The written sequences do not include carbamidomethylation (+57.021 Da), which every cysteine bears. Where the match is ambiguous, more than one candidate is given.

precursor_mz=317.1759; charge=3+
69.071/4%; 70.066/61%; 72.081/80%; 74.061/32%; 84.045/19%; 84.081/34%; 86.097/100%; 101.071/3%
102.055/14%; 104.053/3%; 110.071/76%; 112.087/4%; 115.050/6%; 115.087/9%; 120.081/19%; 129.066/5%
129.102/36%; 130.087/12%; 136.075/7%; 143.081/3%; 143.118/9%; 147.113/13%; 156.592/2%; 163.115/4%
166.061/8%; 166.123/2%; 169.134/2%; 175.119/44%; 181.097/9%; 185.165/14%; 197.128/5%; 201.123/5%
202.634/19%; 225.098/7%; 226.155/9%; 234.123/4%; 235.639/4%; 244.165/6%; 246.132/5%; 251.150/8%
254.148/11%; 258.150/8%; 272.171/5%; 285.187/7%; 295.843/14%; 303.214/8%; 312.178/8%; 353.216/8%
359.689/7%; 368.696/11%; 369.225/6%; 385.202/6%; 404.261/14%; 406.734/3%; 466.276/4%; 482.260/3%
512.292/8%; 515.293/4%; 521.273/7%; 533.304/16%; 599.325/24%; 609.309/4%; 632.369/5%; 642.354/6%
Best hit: M(ox)GLVETKR
Posterior probability: 99%
PTMs: oxidation on M1 | Chemical formula: C39H72N12O13S | Calculated mass: 948.5063 Da | Cleavages seen: 5 of 7 | Organism: Mytilus edulis | Observed mass: 948.506 Da | Order taken from the database: M1-L3
Fragment matches: 72.08: imm. V | 74.06: imm. T | 84.05: imm. E-18 | 84.08: imm. K-17 | 86.10: imm. L/I | 102.06: imm. E | 104.05: imm. M | 112.09: imm. R-17 | 175.12: y1 | 202.63: y3^2 | 254.15: b3-64 | 258.15: y4-18^2 | 295.84: parent-64^3 | 303.21: y2 | 353.22: b4-64 | 404.26: y3 | 482.26: b5-64 | 515.29: y4-18 | 533.30: y4 | 632.37: y5

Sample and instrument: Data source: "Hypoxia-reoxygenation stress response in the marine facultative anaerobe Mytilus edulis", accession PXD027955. The biological source of the sample is Mytilus edulis. Conditions of this sample: material: digestive gland mitochondria; extract: phosphoprotein enrichment; treatment: normoxic control. Enzyme used for proteolysis: trypsin. The instrument was Q Exactive.